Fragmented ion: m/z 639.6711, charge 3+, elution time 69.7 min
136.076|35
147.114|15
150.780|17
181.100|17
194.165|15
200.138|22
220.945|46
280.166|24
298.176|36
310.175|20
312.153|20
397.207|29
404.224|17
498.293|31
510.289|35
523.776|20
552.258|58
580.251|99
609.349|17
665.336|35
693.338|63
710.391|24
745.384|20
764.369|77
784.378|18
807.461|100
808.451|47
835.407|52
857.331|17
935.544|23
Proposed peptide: [Gln->pyro-Glu]-QLSMHIAAM[Oxidation]KPTVLSYK
Confidence: 0.50
Other contenders: [Gln->pyro-Glu]-QISMHIAAM[Oxidation]KPTVLSYK [0.50]
Measured neutral mass: 1915.991 Da
Peak labels (first sequence): y1 (147.114) | y2 (310.175) | y3 (397.207) | y4 (510.289) | y5 (609.349) | y6 (710.391) | y7 (807.461) | y7^2 (404.224) | y8 (935.544) | b3 (312.153) | b5 (580.251) | b6 (693.338) | b7 (764.369) | b8 (835.407) | a5 (552.258) | a6 (665.336) | int. PTV-H2O (280.166) | int. PTV (298.176) | imm(Y) (136.076)

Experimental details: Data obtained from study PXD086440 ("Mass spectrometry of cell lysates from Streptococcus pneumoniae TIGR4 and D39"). Species in the dataset: Streptococcus pneumoniae TIGR4 and Streptococcus pneumoniae D39. Sample conditions: strain: TIGR4; genotype: wild type; material: cell lysate; extract: size-exclusion fractions 4-5, >10 kDa, SDS-PAGE band. Proteolytic enzyme: trypsin. The instrument in this experiment was Q Exactive HF.